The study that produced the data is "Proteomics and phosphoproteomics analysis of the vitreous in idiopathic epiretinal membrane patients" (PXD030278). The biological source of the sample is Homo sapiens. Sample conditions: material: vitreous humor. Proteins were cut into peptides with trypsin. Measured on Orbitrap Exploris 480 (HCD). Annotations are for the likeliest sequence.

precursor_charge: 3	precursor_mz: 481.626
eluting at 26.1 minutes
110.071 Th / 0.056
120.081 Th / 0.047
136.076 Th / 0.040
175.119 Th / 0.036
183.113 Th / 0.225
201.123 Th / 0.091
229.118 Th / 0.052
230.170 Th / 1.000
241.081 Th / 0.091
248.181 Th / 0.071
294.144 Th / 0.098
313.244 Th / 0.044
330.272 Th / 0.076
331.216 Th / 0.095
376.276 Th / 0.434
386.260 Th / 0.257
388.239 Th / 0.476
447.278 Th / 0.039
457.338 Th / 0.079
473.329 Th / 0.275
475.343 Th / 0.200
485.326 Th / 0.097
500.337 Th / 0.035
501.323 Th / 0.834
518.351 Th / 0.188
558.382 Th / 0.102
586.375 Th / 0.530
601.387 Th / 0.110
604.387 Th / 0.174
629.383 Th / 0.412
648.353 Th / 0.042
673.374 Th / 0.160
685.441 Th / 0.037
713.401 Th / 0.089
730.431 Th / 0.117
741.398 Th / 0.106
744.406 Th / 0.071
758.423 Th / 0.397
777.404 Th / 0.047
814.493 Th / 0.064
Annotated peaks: [(376.276, "y1+ +K[+229.1629]"), (475.343, "y2+ +V"), (586.375, "y3+ +E[-18.0106]"), (685.441, "y4+ +V"), (814.493, "y5+ +E"), (331.216, "b1+ +[+229.1629]-T"), (388.239, "b2+ +G"), (501.323, "b3+ +L"), (629.383, "b4+ +Q"), (758.423, "b5+ +E"), (741.398, "b5-NH3+"), (473.329, "a3+"), (601.387, "a4+"), (730.431, "a5+"), (201.123, "internal EV-CO"), (229.118, "internal EV"), (230.170, "whole tag")]
Possible identities:
- [+229.1629]-TGLQEVE[-18.0106]VK[+229.1629] 0.80